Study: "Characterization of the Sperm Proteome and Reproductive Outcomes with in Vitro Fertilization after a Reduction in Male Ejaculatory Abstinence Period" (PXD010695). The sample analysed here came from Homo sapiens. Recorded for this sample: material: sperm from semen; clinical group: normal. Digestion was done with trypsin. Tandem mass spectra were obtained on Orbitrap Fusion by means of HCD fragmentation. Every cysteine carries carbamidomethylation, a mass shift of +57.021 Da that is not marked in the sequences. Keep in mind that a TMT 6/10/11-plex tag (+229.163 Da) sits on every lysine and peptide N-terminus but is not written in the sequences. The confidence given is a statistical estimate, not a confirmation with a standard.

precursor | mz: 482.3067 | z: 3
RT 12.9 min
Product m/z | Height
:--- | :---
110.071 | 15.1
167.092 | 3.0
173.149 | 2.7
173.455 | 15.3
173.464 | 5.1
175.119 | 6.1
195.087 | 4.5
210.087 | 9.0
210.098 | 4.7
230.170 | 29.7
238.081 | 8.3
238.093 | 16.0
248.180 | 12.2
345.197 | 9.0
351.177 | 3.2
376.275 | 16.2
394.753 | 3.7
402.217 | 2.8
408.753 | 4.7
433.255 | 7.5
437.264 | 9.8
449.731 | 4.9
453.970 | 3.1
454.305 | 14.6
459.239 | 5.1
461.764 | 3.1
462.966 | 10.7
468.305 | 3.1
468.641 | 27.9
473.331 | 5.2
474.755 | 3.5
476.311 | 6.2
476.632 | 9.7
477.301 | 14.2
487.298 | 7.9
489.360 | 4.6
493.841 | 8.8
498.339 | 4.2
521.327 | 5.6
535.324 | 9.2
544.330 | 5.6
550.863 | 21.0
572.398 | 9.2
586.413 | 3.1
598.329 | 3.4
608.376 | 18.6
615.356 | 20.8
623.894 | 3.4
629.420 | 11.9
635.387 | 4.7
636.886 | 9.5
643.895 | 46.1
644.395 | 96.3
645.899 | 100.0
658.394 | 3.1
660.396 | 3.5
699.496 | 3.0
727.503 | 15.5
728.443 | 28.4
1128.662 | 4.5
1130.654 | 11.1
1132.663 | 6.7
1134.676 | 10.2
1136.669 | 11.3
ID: N[Deamidated]NKGPVK
Posterior probability: 98%
PTMs: deamidation on N1; Precursor error: -2.4 ppm; Share of listed intensity explained: 18%; Bond coverage: 5 of 6; Protein's organism: Homo sapiens; Residues the ladder does not order: P5-V6
Interpreted peaks: tag ion 230.17 | b1 345.20 | y1 376.28 | b3^2+ 408.75 | b4^2+ 437.26 | b2 459.24 | parent-NH3^3+ 476.63 | y5^2+ 493.84 | b6^2+ 535.32 | y6^2+ 550.86 | y3 572.40 | y4 629.42